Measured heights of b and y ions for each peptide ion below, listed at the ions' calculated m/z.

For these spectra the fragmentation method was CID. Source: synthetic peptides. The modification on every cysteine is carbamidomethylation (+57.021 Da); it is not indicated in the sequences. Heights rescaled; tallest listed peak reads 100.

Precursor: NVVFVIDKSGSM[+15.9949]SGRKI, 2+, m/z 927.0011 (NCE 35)
313.187[12](b3) 460.255[19](b4) 559.324[31](b5) 560.352[12](y5) 672.408[19](b6)
697.377[31](y13++) 770.911[19](y14++) 787.435[31](b7) 794.419[12](y7) 797.406[19](b15++)
820.445[31](y15++) 851.440[19](y8) 861.454[81](b16++) 869.980[38](y16++) 938.472[25](y9)
1002.562[44](b9) 1066.567[100](y10) 1181.594[31](y11) 1294.678[31](y12) 1393.747[12](y13)
1540.815[12](y14)

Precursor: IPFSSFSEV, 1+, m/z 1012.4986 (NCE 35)
334.161[1](y3) 358.213[5](b3) 445.245[12](b4) 481.229[2](y4) 532.277[14](b5)
568.261[2](y5) 655.293[10](y6) 679.345[34](b6) 766.377[20](b7) 802.362[7](y7)
895.420[100](b8) 899.415[55](y8)

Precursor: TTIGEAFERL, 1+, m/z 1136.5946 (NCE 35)
373.208[1](b4) 502.251[1](b5) 564.314[8](y4) 573.288[3](b6) 635.351[100](y5)
764.394[4](y6) 821.415[9](y7) 849.399[3](b8) 934.499[13](y8) 1005.500[64](b9)
1035.547[5](y9)

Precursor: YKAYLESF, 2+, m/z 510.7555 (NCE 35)
166.086[54](y1) 253.118[63](y2) 263.637[1](b4++) 292.166[29](b2) 363.203[14](b3)
382.161[22](y3) 384.700[3](b6++) 428.216[100](b7++) 429.224[36](y7++) 495.245[45](y4)
526.266[36](b4) 639.350[39](b5) 658.308[9](y5) 729.345[33](y6) 768.393[69](b6)
855.425[88](b7) 857.440[6](y7)

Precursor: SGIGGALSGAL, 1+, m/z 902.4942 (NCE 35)
443.225[6](b6) 460.277[7](y5) 531.314[2](y6) 556.309[20](b7) 588.335[2](y7)
643.341[16](b8) 645.357[11](y8) 700.362[13](b9) 758.441[6](y9) 771.400[100](b10)
815.462[1](y10)

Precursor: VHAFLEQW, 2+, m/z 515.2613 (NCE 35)
205.097[48](y1) 237.135[3](b2) 284.666[1](b5++) 308.172[2](b3) 333.156[14](y2)
349.187[2](b6++) 413.216[9](b7++) 455.240[6](b4) 462.198[7](y3) 568.324[19](b5)
575.282[4](y4) 697.367[32](b6) 722.351[2](y5) 793.388[3](y6) 825.425[100](b7)

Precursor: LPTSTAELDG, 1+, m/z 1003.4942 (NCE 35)
399.224[2](b4) 500.271[5](b5) 571.309[11](b6) 605.278[2](y6) 692.310[3](y7)
700.351[44](b7) 793.357[2](y8) 813.435[42](b8) 890.410[7](y9) 928.462[100](b9)

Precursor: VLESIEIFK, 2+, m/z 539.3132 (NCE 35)
213.160[27](b2) 294.181[5](y2) 342.202[7](b3) 407.265[4](y3) 429.234[3](b4)
433.237[1](y7++) 489.779[4](y8++) 649.392[6](y5) 671.361[2](b6) 736.424[25](y6)
784.445[3](b7) 865.467[100](y7) 931.513[2](b8) 978.551[4](y8)

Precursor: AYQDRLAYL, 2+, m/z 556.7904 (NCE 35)
235.108[6](b2) 295.165[42](y2) 363.166[2](b3) 366.202[3](y3) 409.711[5](b7++)
439.740[8](y7++) 478.193[11](b4) 479.286[4](y4) 491.243[100](b8++) 521.272[2](y8++)
634.294[5](b5) 635.388[2](y5) 747.378[9](b6) 750.414[6](y6) 818.416[71](b7)
878.473[11](y7) 981.479[19](b8)

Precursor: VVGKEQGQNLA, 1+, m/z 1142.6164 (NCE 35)
513.303[3](b5) 630.321[6](y6) 641.362[4](b6) 698.383[5](b7) 759.363[4](y7)
826.442[20](b8) 887.458[8](y8) 940.485[32](b9) 944.480[57](y9) 1043.548[3](y10)
1053.569[100](b10)

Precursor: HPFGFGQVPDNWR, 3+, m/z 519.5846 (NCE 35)
344.164[81](y5++) 386.182[12](b7++) 393.698[7](y6++) 435.716[100](b8++) 475.241[2](y3)
484.243[2](b9++) 586.277[1](b5) 590.268[2](y4) 687.321[86](y5) 771.357[35](b7)
786.389[2](y6) 870.426[28](b8)

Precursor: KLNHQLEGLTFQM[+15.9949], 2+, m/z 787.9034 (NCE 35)
294.112[12](y2) 441.180[14](y3) 493.288[10](b4) 517.293[2](b9++) 542.228[21](y4)
567.817[4](b10++) 621.347[10](b5) 641.351[14](b11++) 655.312[3](y5) 705.380[100](b12++)
712.333[20](y6) 723.856[5](y12++) 734.431[19](b6) 841.376[11](y7) 863.473[36](b7)
920.495[7](b8) 954.460[9](y8) 1033.579[58](b9) 1082.519[6](y9) 1134.627[30](b10)
1219.578[5](y10) 1281.695[32](b11) 1333.620[3](y11) 1409.754[5](b12)

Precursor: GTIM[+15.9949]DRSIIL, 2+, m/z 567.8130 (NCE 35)
245.186[22](y2) 345.666[1](b6++) 419.196[2](b4) 432.236[5](y7++) 445.302[15](y4)
488.778[44](y8++) 502.266[100](b9++) 534.223[3](b5) 539.302[6](y9++) 601.403[4](y5)
690.324[5](b6) 716.430[3](y6) 777.356[3](b7) 863.466[3](y7) 890.440[56](b8)
1003.524[10](b9)